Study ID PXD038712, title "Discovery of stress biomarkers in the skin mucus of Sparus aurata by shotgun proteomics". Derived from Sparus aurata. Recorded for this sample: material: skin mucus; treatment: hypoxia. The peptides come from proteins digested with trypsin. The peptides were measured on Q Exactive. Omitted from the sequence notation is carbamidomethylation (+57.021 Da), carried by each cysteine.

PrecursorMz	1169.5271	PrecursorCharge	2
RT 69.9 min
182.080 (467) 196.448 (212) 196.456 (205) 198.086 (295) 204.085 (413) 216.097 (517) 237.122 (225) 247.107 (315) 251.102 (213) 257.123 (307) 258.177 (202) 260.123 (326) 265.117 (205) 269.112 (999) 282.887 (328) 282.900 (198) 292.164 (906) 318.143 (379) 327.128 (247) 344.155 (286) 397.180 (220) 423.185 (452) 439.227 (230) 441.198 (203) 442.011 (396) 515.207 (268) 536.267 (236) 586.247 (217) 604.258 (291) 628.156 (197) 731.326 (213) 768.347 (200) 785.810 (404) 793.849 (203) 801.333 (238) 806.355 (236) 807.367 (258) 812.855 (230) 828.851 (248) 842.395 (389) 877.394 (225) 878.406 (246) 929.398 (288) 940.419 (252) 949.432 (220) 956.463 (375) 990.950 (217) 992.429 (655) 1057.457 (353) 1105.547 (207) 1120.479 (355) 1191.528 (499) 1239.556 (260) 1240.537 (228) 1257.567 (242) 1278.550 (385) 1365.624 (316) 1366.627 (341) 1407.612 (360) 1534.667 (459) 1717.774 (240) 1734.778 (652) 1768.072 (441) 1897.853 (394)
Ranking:
- GEYKPSGSADQASQQSLYTASY [very strong]
Molecular formula: C100H148N26O39; Precursor error: -0.0 ppm; Intensity explained: 45%; Cleavages seen: 11 of 21; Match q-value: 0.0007; From protein: Fructose-bisphosphate aldolase B (aldob, P53447); Location: 341-362; Protein's organism: Sparus aurata; Measured neutral mass: 2337.040 Da; Order taken from the database: G1-S8, S16-L17, T19-A20
Labelled peaks: 269.112 is y2; 992.429 is b10; 1734.778 is b17; 216.097 is int. GSA; 1191.528 is b12; 182.080 is y1; 1534.667 is b15; 423.185 is y4-18; 1897.853 is b18; 1278.550 is b13; 1120.479 is b11; 260.123 is int. TAS; 198.086 is int. GSA-18; 604.258 is y5; 344.155 is int. SQQ; 515.207 is int. PSGSAD; 940.419 is b18-18^2+; 1717.774 is b17-17; 806.355 is b8; 877.394 is b9; 949.432 is b18^2+; 586.247 is y5-18; 990.950 is b19-18^2+; 251.102 is y2-18; 441.198 is y4